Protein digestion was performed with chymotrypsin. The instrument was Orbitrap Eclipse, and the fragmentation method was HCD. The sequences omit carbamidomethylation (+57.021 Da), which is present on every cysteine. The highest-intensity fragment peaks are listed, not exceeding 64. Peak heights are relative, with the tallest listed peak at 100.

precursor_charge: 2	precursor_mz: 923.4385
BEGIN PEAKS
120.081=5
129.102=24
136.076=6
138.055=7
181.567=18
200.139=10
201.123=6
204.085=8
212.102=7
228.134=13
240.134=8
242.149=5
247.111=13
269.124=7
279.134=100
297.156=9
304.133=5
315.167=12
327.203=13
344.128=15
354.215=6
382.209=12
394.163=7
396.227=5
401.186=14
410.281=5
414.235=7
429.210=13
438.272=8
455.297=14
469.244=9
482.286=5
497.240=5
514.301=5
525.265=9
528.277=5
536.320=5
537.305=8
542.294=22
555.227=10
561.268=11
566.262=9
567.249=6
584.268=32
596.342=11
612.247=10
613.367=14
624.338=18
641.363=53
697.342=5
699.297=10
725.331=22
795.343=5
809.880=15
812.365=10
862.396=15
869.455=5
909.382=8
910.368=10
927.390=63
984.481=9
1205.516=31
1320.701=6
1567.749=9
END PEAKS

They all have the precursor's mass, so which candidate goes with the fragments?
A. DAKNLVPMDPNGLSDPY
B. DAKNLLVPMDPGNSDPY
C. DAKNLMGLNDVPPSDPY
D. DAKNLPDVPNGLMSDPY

Candidate A. Tally of matched b and y ions: 11 for A, 6 for B, 6 for C and 7 for D.

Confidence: 99%
Ion assignments: 279.134 [y2], 394.163 [y3], 862.396 [y8], 1205.516 [y11], 315.167 [b3], 429.210 [b4], 542.294 [b5], 641.363 [b6], 869.455 [b8], 984.481 [b9], 1567.749 [b15], 297.156 [b3-H2O], 525.265 [b5-NH3], 624.338 [b6-NH3], 514.301 [a5], 613.367 [a6], 269.124 [internal PNG], 327.203 [internal NLV], 344.128 [internal PMD], 382.209 [internal PNGL], 455.297 [internal KNLV], 469.244 [internal PNGLS], 555.227 [internal PMDPN], 584.268 [internal PNGLSD], 612.247 [internal PMDPNG], 136.076 [imm(Y)]